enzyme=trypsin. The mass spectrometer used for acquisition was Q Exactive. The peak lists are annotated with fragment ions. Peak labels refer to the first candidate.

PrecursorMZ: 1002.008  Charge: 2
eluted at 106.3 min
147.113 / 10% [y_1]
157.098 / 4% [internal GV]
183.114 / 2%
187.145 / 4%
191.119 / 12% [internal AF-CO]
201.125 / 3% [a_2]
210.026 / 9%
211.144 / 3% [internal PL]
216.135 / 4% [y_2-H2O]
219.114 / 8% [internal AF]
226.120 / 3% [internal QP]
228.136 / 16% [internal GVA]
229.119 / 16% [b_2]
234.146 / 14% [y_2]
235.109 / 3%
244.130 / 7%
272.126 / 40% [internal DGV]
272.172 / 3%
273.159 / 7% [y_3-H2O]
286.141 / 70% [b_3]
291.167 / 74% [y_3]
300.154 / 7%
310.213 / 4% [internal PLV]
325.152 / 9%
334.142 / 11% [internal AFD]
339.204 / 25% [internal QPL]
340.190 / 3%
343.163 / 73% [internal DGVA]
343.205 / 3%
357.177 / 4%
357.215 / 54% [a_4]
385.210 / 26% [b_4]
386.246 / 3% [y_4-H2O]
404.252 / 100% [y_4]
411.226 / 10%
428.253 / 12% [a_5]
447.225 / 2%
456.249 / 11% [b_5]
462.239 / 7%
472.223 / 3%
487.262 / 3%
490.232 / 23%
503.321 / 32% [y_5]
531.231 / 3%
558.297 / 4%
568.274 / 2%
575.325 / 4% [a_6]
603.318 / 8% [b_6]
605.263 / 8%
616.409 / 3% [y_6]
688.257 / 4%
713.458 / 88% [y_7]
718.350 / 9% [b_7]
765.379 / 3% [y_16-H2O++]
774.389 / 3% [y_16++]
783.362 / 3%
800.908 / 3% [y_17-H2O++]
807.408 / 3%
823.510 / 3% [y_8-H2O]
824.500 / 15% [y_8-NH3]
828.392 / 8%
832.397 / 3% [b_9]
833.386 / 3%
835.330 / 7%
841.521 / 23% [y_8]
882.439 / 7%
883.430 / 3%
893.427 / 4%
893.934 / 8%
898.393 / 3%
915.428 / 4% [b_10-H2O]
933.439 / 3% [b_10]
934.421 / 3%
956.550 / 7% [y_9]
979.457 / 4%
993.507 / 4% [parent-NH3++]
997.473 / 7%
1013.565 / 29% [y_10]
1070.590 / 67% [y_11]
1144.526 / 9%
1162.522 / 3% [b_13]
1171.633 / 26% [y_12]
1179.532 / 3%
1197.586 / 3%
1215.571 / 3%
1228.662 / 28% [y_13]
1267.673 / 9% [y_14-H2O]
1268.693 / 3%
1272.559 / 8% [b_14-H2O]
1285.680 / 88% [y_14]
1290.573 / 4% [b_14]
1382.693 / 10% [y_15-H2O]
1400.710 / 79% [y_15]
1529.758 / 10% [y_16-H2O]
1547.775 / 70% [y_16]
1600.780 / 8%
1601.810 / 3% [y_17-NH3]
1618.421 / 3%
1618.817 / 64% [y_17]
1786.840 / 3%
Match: IDGVAFDGGTGGDQPLVLGSK (prob. 0.99)
PTMs: none | Elemental formula: C87H139N23O31 | Calculated monoisotopic mass: 2002.0007 Da | Cleavages seen: 19 of 20 | Order not fixed by the main ion series: I1-D2